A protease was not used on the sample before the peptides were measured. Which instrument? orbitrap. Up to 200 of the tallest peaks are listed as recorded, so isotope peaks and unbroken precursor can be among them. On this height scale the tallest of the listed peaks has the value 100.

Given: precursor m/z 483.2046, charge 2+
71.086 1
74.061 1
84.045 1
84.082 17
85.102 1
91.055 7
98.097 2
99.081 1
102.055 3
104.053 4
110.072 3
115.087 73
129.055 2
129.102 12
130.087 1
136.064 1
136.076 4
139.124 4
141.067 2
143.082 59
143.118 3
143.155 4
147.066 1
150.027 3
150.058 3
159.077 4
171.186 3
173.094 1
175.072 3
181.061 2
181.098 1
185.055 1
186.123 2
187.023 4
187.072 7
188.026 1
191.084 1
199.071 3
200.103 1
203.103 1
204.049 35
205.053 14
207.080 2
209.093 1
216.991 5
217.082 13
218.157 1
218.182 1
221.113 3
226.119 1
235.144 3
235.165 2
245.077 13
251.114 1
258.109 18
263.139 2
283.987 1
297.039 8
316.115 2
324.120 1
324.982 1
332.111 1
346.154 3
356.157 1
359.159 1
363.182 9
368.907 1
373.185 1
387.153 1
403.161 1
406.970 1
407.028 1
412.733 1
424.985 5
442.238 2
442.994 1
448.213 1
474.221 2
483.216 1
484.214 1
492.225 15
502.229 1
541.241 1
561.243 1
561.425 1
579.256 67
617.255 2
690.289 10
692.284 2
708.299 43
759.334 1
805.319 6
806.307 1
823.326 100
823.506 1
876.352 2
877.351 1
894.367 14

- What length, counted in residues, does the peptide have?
  Length: 9 residues.

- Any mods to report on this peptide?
  No, there is none to report.

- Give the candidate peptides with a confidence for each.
  AADESERGM [almost certain, 99%]

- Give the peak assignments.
  84.045,imm(E-H2O)
102.055,imm(E)
104.053,imm(M)
115.087,a2
143.082,b2
150.058,y1
159.077,internal-AD-CO
187.072,internal-AD
199.071,internal-ES-H2O
207.080,y2
217.082,internal-ES
245.077,internal-DE
258.109,b3
316.115,internal-ADE
332.111,internal-DES
346.154,y3-NH3
359.159,a4
363.182,y3
373.185,internal-SER
387.153,b4
403.161,y7-H2O(2+)
492.225,y4
502.229,internal-ESER
561.243,y5-H2O
579.256,y5
690.289,y6-H2O
708.299,y6
759.334,b7
805.319,y7-H2O
806.307,y7-NH3
823.326,y7
876.352,y8-H2O
877.351,y8-H2O M+1
894.367,y8

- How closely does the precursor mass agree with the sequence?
  +2.7 ppm, based on a calculated m/z of 483.2033.

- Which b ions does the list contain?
  b2, b3, b4 and b7.